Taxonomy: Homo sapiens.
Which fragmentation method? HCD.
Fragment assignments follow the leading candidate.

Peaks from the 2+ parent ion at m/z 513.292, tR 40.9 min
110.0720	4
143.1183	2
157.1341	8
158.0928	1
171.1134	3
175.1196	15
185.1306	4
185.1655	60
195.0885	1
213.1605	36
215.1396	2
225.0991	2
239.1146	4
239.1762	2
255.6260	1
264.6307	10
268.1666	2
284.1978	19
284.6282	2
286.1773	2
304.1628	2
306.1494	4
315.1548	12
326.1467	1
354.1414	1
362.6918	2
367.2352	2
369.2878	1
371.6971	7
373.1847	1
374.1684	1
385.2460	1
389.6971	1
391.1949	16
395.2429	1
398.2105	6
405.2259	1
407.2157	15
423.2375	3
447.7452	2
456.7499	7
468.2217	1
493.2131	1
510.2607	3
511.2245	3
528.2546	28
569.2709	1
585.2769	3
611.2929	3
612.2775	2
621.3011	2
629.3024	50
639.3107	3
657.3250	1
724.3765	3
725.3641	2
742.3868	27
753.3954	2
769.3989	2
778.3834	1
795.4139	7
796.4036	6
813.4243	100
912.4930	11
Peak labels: y1 +R at 175.1196, y2 +E at 304.1628, y3 +S at 391.1949, y4 +H at 528.2546, y4++ at 264.6307, y5 +T at 629.3024, y5++ at 315.1548, y6 +L at 742.3868, y6++ at 371.6971, y7 +A at 813.4243, y7++ at 407.2157, y8 +V at 912.4930, y8++ at 456.7499, b2 +IV at 213.1605, b3 +A at 284.1978, y1-NH3 at 158.0928, y3-H2O at 373.1847, y3-NH3 at 374.1684, y4-NH3 at 511.2245, y4-H2O++ at 255.6260, y5-H2O at 611.2929, y5-NH3 at 612.2775, y5-H2O++ at 306.1494, y6-H2O at 724.3765, y6-NH3 at 725.3641, y6-H2O++ at 362.6918, y7-H2O at 795.4139, y7-NH3 at 796.4036, y7-H2O++ at 398.2105, y8-H2O++ at 447.7452, a2 at 185.1655, internal VA-CO at 143.1183, internal AL-CO at 157.1341, internal VA at 171.1134, internal AL at 185.1306, internal LT at 215.1396, internal HS at 225.0991, internal TH at 239.1146, internal ALT-H2O at 268.1666, internal ALT at 286.1773, internal THS at 326.1467, internal HSE at 354.1414, internal VALT at 385.2460, internal ALTH at 423.2375, imm H at 110.0720
Rank 1: IVALTHSER 0.99
Bonds covered: 8 of 8 | Source protein: Rho guanine nucleotide exchange factor 16 (ARHGEF16, Q5VV41) | Position in protein: 612-620 | Precursor neutral mass: 1024.569 Da